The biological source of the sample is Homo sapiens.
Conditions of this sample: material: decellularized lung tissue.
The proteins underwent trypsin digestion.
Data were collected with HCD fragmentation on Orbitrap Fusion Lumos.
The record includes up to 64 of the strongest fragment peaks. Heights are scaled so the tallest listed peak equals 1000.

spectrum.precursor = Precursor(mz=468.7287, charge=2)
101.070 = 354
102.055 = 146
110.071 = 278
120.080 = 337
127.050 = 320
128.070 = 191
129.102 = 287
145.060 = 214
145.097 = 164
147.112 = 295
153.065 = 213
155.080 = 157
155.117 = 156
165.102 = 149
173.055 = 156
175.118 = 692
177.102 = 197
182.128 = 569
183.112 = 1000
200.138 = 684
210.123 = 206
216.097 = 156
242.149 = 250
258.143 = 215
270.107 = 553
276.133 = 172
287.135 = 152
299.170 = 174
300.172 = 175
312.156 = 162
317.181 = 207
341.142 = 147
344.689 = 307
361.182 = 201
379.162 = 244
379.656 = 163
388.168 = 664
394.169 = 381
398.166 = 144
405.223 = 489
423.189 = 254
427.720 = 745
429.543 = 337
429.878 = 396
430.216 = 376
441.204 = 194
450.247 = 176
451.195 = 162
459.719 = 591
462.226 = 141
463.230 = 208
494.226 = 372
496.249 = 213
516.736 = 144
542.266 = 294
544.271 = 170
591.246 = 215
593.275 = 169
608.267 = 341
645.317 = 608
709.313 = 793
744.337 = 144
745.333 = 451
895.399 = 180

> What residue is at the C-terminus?
Lysine, written K.

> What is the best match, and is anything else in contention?
QVTNAM(+15.99)EK (prob. 0.99)

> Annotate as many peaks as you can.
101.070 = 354 [a1]
102.055 = 146 [imm E]
110.071 = 278 [?]
120.080 = 337 [?]
127.050 = 320 [?]
128.070 = 191 [?]
129.102 = 287 [y1-H2O]
145.060 = 214 [?]
145.097 = 164 [?]
147.112 = 295 [y1]
153.065 = 213 [?]
155.080 = 157 [?]
155.117 = 156 [?]
165.102 = 149 [?]
173.055 = 156 [?]
175.118 = 692 [?]
177.102 = 197 [?]
182.128 = 569 [?]
183.112 = 1000 [?]
200.138 = 684 [a2]
210.123 = 206 [b2-H2O]
216.097 = 156 [?]
242.149 = 250 [?]
258.143 = 215 [y2-H2O]
270.107 = 553 [?]
276.133 = 172 [?]
287.135 = 152 [internal TNA]
299.170 = 174 [?]
300.172 = 175 [?]
312.156 = 162 [b3-NH3]
317.181 = 207 [?]
341.142 = 147 [?]
344.689 = 307 [?]
361.182 = 201 [?]
379.162 = 244 [?]
379.656 = 163 [?]
388.168 = 664 [?]
394.169 = 381 [?]
398.166 = 144 [?]
405.223 = 489 [?]
423.189 = 254 [y3]
427.720 = 745 [?]
429.543 = 337 [?]
429.878 = 396 [?]
430.216 = 376 [?]
441.204 = 194 [?]
450.247 = 176 [?]
451.195 = 162 [?]
459.719 = 591 [prec-H2O²⁺]
462.226 = 141 [?]
463.230 = 208 [?]
494.226 = 372 [y4]
496.249 = 213 [b5-H2O]
516.736 = 144 [?]
542.266 = 294 [?]
544.271 = 170 [y5-CH4SO]
591.246 = 215 [y5-NH3]
593.275 = 169 [?]
608.267 = 341 [y5]
645.317 = 608 [y6-CH4SO]
709.313 = 793 [y6]
744.337 = 144 [?]
745.333 = 451 [?]
895.399 = 180 [?]

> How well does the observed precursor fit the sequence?
The calculated m/z is 468.7264, so the error is +4.9 ppm.